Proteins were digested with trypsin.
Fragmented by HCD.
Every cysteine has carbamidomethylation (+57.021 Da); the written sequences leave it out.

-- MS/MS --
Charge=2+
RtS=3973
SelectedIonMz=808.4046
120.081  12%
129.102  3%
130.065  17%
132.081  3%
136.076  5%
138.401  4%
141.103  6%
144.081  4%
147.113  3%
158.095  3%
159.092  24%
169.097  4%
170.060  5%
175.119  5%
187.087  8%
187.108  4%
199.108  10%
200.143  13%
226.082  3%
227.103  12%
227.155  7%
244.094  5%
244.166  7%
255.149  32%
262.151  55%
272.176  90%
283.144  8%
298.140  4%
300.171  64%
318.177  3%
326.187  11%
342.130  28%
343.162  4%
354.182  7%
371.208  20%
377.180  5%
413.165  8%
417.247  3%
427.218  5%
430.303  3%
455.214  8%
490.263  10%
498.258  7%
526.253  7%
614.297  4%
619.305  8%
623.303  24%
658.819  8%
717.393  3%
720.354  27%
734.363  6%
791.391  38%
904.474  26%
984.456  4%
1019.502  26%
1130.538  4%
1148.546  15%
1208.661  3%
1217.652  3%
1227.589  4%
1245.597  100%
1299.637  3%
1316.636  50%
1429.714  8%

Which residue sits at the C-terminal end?
Arginine (R)

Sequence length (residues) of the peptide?
14 residues in total.

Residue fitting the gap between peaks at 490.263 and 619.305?
Gap: 129.042 | Match: glutamate (E) | Residue mass: 129.043

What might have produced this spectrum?
WLAPEDLATELDSR
ID confidence: confident, 99%

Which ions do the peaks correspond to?
175.119 → y1
262.151 → y2
377.180 → y3
490.263 → y4
619.305 → y5
720.354 → y6
791.391 → y7
904.474 → y8
1019.502 → y9
1148.546 → y10
1245.597 → y11
623.303 → y11^2
1316.636 → y12
658.819 → y12^2
1429.714 → y13
300.171 → b2
371.208 → b3
158.095 → y1-NH3
1130.538 → y10-H2O
1227.589 → y11-H2O
614.297 → y11-H2O^2
272.176 → a2
141.103 → int. AP-CO
169.097 → int. AP
199.108 → int. PE-CO
227.103 → int. PE
298.140 → int. APE
342.130 → int. PED
413.165 → int. APED
455.214 → int. PEDL
526.253 → int. PEDLA
159.092 → imm W

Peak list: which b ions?
b2 and b3.